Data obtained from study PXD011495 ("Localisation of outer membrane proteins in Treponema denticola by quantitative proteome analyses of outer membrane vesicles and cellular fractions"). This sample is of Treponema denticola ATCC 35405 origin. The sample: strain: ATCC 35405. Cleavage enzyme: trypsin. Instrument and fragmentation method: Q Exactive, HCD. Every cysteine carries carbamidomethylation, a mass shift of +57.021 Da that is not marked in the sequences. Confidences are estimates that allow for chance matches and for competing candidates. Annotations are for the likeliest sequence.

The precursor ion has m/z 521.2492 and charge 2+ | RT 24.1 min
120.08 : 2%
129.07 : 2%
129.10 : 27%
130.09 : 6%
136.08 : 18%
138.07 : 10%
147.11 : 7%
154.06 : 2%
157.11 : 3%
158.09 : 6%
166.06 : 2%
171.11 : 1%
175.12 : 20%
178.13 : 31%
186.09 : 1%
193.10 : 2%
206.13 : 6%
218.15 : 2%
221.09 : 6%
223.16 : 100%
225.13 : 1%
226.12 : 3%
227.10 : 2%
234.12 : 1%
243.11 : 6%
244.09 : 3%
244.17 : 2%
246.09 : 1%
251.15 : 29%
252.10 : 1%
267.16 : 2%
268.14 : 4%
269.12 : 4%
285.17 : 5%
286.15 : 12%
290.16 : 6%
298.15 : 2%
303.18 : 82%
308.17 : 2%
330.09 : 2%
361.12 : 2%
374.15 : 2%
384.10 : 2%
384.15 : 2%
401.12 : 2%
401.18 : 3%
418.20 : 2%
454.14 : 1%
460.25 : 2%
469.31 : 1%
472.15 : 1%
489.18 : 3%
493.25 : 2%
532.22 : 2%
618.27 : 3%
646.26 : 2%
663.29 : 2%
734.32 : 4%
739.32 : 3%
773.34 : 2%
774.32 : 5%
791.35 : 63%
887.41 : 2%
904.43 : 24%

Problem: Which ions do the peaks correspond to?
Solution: 129.07 [internal GA] | 157.11 [y1-18] | 158.09 [y1-17] | 171.11 [internal IG] | 175.12 [y1] | 186.09 [internal AN] | 223.16 [a2] | 243.11 [internal GAN] | 244.09 [internal DQ] | 246.09 [internal NM] | 251.15 [b2] | 285.17 [y2-18] | 286.15 [y2-17] | 290.16 [b3-18] | 303.18 [y2] | 308.17 [b3] | 361.12 [internal NMD] | 374.15 [internal GANM] | 401.18 [y3-17] | 418.20 [y3] | 489.18 [internal NMDQ] | 493.25 [b5] | 532.22 [y4-17] | 646.26 [y5-17] | 663.29 [y5] | 734.32 [y6] | 739.32 [b7] | 773.34 [y7-18] | 774.32 [y7-17] | 791.35 [y7] | 887.41 [y8-17] | 904.43 [y8]

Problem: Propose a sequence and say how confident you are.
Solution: HIGANMDQR, very high